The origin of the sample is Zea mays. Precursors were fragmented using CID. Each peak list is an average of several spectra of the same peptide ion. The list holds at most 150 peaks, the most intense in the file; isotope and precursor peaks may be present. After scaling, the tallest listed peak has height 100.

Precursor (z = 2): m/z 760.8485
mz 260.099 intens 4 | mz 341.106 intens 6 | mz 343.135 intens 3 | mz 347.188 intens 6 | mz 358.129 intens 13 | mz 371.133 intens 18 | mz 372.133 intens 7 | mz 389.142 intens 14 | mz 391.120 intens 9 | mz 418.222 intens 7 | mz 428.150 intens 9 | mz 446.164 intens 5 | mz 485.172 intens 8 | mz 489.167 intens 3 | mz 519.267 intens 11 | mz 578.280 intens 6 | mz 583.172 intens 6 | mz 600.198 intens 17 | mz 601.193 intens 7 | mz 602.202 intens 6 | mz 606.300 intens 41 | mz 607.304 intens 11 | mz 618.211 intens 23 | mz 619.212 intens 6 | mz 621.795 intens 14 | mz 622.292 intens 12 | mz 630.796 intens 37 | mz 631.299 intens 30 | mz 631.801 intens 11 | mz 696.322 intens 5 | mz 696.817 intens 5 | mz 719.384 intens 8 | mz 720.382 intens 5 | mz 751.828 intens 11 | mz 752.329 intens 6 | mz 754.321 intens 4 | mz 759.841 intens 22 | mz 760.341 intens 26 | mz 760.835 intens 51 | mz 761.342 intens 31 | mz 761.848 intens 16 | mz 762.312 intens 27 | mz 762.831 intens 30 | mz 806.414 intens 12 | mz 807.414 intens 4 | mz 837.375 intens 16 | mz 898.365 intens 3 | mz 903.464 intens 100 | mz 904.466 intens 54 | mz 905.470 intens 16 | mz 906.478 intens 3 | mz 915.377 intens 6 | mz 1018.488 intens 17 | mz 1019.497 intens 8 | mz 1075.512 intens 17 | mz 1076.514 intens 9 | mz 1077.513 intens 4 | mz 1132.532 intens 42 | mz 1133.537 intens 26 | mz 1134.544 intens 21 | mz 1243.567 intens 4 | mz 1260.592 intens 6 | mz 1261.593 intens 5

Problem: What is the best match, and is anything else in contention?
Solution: EMQGGDPSISTAEAK, probability 99%

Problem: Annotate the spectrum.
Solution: int(MQ) at 260.10, y3 at 347.19, int(QGGD) at 358.13, b3-H2O at 371.13, b3-H2O isotope at 372.13, b3 at 389.14, y4 at 418.22, b4-H2O at 428.15, b4 at 446.16, b5-H2O at 485.17, y5 at 519.27, b6-H2O at 600.20, b6-H2O isotope at 601.19, y6 at 606.30, y6 isotope at 607.30, b6 at 618.21, b6 isotope at 619.21, y13-H2O++ at 621.80, y13-H2O++ isotope at 622.29, y13++ at 630.80, y13++ isotope at 631.30, y13++ 2nd isotope at 631.80, y14++ at 696.32, y14++ isotope at 696.82, y7 at 719.38, y7 isotope at 720.38, precursor-H2O++ at 751.83, precursor-H2O++ isotope at 752.33, precursor++ at 760.84, precursor++ isotope at 761.34, precursor++ 2nd isotope at 761.85, y8 at 806.41, y8 isotope at 807.41, y9 at 903.46, y9 isotope at 904.47, y9 2nd isotope at 905.47, y9 3rd isotope at 906.48, b9 at 915.38, y10 at 1018.49, y10 isotope at 1019.50, y11 at 1075.51, y11 isotope at 1076.51, y11 2nd isotope at 1077.51, y12 at 1132.53, y12 isotope at 1133.54, y12 2nd isotope at 1134.54, y13-NH3 at 1243.57, y13 at 1260.59, y13 isotope at 1261.59

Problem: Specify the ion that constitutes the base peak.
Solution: m/z: 903.464 | Ion: y9 | Description: the last 9 residues (PSISTAEAK), charge 1+

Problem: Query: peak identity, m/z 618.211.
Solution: The peak at m/z 618.211 is assigned to b6, which represents the first 6 residues (EMQGGD), charge 1+.